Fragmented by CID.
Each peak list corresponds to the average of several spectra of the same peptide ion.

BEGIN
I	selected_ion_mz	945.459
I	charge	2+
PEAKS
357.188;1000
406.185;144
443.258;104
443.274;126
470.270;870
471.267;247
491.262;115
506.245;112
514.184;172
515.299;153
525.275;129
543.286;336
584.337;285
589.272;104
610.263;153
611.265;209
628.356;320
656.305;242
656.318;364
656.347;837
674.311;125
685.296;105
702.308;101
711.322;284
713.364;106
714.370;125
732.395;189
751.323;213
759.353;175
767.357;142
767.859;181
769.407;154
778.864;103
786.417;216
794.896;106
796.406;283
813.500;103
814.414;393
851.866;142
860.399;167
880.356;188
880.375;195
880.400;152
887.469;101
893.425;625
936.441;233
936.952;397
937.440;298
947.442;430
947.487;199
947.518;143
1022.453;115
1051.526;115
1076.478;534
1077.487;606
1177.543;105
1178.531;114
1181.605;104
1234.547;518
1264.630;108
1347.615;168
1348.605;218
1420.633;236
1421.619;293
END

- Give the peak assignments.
  b(3) (357.188), y(4) (406.185), b(4) (470.270), b(4) isotope (471.267), y(11)++ (589.272), a(5) (628.356), b(5) (656.347), y(13)-NH3++ (702.308), b(6) (713.364), y(7) (751.323), y(14)++ (767.357), y(14)++ isotope (767.859), a(7) (786.417), b(7)-H2O (796.406), b(7) (814.414), y(15)-NH3++ (851.866), y(15)++ (860.399), y(8) (880.375), precursor-H2O++ (936.441), precursor-NH3++ (936.952), precursor-NH3++ isotope (937.440), y(10) (1076.478), y(10) isotope (1077.487), y(11) (1177.543), y(11) isotope (1178.531), y(12) (1234.547), y(13) (1420.633), y(13) isotope (1421.619)

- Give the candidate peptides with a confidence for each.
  {"GIWIWGTPVEMDVDGSK": 0.99}

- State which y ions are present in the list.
  y4, y7, y8, y10, y11, y12, y13, y14 and y15.

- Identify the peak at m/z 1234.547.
  It is y(12) at m/z 1234.547: the last 12 residues (GTPVEMDVDGSK), charge 1+.

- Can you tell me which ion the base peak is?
  Assignment for m/z 357.188: b(3), i.e. the first 3 residues (GIW), charge 1+.